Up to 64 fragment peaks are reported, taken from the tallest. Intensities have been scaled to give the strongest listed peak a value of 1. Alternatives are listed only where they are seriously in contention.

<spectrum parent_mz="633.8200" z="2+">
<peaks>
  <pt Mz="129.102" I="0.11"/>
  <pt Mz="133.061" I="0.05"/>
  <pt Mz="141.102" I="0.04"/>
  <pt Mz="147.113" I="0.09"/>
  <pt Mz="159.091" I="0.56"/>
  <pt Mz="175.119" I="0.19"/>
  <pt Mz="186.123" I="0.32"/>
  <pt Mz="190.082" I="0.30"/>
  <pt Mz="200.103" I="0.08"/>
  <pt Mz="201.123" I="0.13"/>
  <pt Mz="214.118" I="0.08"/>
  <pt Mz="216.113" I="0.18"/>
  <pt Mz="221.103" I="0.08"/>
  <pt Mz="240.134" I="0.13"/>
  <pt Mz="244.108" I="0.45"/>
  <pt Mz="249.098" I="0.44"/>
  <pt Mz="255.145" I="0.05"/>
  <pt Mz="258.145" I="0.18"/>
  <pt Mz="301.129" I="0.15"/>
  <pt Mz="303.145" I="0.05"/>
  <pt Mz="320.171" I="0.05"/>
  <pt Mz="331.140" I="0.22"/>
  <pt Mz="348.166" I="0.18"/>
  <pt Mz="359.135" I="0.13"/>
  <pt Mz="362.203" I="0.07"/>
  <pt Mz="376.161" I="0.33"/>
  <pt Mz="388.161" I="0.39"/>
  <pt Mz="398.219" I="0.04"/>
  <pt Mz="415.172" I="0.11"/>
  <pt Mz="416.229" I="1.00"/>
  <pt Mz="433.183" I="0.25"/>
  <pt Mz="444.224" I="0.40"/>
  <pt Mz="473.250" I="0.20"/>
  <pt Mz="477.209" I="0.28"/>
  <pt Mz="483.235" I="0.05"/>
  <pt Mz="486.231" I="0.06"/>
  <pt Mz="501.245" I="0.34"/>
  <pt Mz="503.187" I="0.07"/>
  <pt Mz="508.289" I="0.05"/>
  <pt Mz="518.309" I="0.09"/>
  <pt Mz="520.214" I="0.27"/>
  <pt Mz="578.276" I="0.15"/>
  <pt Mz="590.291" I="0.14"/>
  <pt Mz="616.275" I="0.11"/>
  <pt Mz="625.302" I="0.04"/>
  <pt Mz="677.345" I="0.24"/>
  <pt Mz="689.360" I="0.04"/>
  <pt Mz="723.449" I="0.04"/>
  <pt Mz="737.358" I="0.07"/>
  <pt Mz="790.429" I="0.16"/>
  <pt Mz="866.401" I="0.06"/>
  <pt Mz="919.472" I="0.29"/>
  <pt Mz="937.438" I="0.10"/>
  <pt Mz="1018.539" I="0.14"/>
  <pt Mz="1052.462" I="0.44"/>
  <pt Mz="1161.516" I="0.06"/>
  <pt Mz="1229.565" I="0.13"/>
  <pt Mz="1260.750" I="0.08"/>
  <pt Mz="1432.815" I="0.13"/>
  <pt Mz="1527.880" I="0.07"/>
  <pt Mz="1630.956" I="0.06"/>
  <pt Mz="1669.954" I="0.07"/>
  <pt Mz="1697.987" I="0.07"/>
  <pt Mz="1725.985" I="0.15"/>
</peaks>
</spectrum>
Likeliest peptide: [-17.0265]-QHVEIVSESQK
Probability correct: 0.99
Elemental formula: C54H87N15O20; Calculated mass: 1265.6252 Da; Precursor error: +0.2 ppm; Cleavages seen: 7 of 10; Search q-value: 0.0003; Stretches of unproven order: Q1-H2, S7-E8, S9-Q10
Marked peaks: y1-H2O (129.102), y1 (147.113), a2 (221.103), b2 (249.098), y2-NH3 (258.145), a3 (320.171), b3-NH3 (331.140), b3 (348.166), y3 (362.203), b4 (477.209), y5 (578.276), b5 (590.291), precursor-NH3²⁺ (625.302), y6 (677.345), b6 (689.360), y7 (790.429), y8 (919.472), y9 (1018.539)

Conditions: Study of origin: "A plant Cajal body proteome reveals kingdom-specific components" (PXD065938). The sample analysed here came from Nicotiana benthamiana. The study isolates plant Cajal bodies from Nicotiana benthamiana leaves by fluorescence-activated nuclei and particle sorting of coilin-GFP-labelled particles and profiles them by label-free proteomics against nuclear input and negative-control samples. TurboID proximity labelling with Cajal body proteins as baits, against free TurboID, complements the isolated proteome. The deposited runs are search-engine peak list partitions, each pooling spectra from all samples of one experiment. Recorded for this sample: material: leaf nuclear fractions and isolated Cajal bodies; extract: fluorescence-activated sorted nuclei and particles, crosslink reversed; method: label-free, Orbitrap Exploris 480, top20 HCD; pooled peak list. Digestion protease: trypsin. Where isotope peaks gave a fragment's charge, it was converted to its singly charged m/z.